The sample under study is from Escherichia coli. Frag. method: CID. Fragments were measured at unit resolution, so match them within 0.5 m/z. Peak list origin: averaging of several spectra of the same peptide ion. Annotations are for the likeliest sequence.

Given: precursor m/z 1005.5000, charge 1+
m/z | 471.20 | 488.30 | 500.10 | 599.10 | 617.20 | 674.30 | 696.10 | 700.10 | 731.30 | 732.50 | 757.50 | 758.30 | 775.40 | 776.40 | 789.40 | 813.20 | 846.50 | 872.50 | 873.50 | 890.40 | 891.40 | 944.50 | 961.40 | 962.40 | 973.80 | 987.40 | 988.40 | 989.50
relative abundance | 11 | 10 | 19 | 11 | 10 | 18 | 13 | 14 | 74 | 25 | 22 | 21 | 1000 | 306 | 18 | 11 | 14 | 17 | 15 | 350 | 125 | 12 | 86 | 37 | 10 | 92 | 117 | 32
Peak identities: y6 (775.40); y7 (890.40); precursor-H2O (987.40); precursor-NH3 (988.40); y6 M+1 (776.40); y7 M+1 (891.40)
Likeliest peptide: DDTWVTLR
Conf.: 0.99
Other possibilities: none close
Formula: C44H68N12O15; Explained intensity: 80%; Bond coverage: 2 of 7; Taxon: Escherichia coli; Residues the ladder does not order: T3-R8